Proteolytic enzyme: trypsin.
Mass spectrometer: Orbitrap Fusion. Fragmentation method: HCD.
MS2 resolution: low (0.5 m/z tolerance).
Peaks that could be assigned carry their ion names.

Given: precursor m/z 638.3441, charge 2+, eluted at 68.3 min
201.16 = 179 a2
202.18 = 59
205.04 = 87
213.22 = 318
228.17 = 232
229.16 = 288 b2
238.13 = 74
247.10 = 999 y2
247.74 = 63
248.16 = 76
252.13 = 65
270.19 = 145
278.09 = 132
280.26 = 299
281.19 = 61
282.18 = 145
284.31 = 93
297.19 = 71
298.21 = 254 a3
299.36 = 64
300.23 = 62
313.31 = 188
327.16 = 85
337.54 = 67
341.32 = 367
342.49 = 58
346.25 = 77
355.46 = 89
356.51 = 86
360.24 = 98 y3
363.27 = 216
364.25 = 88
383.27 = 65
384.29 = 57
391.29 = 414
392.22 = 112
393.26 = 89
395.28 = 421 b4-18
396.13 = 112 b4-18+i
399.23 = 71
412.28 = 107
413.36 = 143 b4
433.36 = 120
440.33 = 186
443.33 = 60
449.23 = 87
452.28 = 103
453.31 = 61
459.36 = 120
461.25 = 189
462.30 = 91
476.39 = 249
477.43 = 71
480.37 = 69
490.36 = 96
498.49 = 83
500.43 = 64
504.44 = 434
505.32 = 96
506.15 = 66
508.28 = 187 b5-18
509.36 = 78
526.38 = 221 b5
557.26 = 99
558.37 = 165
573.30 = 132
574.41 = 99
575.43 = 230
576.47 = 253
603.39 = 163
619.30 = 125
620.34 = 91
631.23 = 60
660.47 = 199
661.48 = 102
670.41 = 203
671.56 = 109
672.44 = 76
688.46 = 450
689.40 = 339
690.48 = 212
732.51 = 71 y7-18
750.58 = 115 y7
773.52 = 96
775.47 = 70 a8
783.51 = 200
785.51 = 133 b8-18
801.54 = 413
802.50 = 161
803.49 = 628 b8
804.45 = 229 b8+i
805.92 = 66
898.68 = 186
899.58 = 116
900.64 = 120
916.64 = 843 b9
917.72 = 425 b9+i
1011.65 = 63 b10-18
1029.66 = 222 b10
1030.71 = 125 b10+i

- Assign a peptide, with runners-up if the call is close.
  IDPSIYGGLIVE (confident, 99%)

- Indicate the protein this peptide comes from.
  ATP synthase subunit O, mitochondrial (At5g13450, Q96251), residues 197 to 208 (not unique: other genes encoding it, 2).

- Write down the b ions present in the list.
  b2, b4, b5, b8, b9 and b10.

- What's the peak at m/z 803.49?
  The signal at m/z 803.49 corresponds to b8, namely the first 8 residues (IDPSIYGG), charge 1+.

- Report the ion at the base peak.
  m/z 247.10 is assigned as y2, that is, the last 2 residues (VE), charge 1+.